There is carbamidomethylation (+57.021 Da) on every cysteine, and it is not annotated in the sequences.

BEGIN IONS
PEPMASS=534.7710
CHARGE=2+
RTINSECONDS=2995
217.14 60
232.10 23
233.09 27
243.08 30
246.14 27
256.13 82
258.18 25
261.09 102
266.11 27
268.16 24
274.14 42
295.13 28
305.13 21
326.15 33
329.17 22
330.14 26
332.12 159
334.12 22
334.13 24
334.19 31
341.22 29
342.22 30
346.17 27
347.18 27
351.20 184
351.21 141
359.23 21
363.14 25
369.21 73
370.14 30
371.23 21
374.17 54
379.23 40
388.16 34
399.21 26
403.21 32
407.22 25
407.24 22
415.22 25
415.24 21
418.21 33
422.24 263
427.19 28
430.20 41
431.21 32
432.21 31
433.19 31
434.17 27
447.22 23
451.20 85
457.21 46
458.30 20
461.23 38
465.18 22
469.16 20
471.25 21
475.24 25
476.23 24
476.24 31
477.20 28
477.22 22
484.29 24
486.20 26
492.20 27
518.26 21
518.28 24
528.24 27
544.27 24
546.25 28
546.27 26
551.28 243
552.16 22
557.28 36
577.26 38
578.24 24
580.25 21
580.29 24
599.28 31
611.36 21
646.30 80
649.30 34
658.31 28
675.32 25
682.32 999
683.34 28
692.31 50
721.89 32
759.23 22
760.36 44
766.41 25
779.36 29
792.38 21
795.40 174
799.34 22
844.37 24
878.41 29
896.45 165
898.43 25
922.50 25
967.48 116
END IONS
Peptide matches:
1. TATIMEAFGK - 99%
Modifications: none; Molecular formula: C47H77N11O15S; Monoisotopic mass: 1067.5321 Da; Precursor mass error: -4.4 ppm; Matched intensity: 49%; Bonds covered: 7 of 9
Identified fragments:
682.32  y6
422.24  y4
551.28  y5
351.20  y3
795.40  y7
896.45  y8
332.12  MEA internal
967.48  y9
256.13  b3-H2O
369.21  b4-H2O
374.17  IME internal
274.14  b3
475.24  y9-H2O^2+
518.26  b5

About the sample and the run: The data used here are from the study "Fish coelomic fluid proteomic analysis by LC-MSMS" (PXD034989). Digestion protease: trypsin. Measurements were performed with timsTOF Pro as the instrument.